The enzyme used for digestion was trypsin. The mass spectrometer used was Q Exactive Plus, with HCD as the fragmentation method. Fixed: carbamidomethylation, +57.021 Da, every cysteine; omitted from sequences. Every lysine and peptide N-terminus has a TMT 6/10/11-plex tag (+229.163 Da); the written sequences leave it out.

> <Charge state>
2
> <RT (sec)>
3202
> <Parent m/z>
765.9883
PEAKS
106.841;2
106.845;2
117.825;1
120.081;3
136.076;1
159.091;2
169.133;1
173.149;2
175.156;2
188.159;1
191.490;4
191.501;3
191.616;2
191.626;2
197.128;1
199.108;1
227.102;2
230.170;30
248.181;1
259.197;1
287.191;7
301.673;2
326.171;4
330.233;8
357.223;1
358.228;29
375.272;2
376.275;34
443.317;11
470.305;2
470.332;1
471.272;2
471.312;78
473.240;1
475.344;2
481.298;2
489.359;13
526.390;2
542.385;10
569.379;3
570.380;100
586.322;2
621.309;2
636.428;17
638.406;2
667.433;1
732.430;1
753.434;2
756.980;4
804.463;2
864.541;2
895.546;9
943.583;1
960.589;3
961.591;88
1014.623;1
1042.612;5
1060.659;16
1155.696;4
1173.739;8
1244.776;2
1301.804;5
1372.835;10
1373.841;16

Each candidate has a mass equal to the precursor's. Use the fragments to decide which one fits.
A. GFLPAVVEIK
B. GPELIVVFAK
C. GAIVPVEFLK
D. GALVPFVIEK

Candidate C, GAIVPVEFLK. A count of matched b and y ions gives 6 for A, 4 for B, 17 for C and 13 for D.

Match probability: 0.99
Fragment ions: 120.081 -> Imm-F, 169.133 -> int(VP-CO), 197.128 -> int(VP), 230.170 -> cleaved tag, 259.197 -> a1, 287.191 -> b1, 326.171 -> int(PVE), 330.233 -> a2, 358.228 -> b2, 376.275 -> y1, 443.317 -> a3, 471.312 -> b3, 473.240 -> int(PVEF), 481.298 -> y6²⁺, 489.359 -> y2, 542.385 -> a4, 570.380 -> b4, 586.322 -> int(PVEFL), 636.428 -> y3, 667.433 -> b5, 756.980 -> prec-H2O²⁺, 864.541 -> y5, 895.546 -> b7, 943.583 -> y6-H2O, 961.591 -> y6, 1014.623 -> a8, 1042.612 -> b8, 1060.659 -> y7, 1155.696 -> b9, 1173.739 -> y8, 1244.776 -> y9